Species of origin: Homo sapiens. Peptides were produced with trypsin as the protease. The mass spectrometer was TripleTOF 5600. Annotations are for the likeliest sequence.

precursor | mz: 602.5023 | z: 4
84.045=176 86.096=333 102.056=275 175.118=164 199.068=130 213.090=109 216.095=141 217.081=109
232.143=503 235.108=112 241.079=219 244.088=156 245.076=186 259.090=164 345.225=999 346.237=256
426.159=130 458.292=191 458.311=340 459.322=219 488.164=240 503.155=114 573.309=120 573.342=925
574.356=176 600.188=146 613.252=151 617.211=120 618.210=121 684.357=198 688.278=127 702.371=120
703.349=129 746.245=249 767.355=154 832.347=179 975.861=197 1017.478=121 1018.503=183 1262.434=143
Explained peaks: [(175.118, "y1"), (232.143, "y2"), (345.225, "y3"), (458.311, "y4"), (573.342, "y5"), (702.371, "y6"), (1017.478, "y9"), (488.164, "b4"), (617.211, "b5"), (746.245, "b6"), (1262.434, "b10"), (684.357, "y6-H2O"), (600.188, "b5-NH3"), (216.095, "a2"), (217.081, "internal ED-CO"), (245.076, "internal ED"), (84.045, "imm(E-H2O)"), (86.096, "imm(L/I)"), (102.056, "imm(E)")]
Match: NEDEEEEEEEKDEAEDLLGR [0.99]
Molecular formula: C95H147N25O48 | Monoisotopic mass: 2405.9830 Da | Precursor error: -1.2 ppm | Cleavages seen: 11 of 19 | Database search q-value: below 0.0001 | From protein: FACT complex subunit SPT16 (SUPT16H, Q9Y5B9) | Taxon: Homo sapiens | Measured neutral mass: 2405.980 Da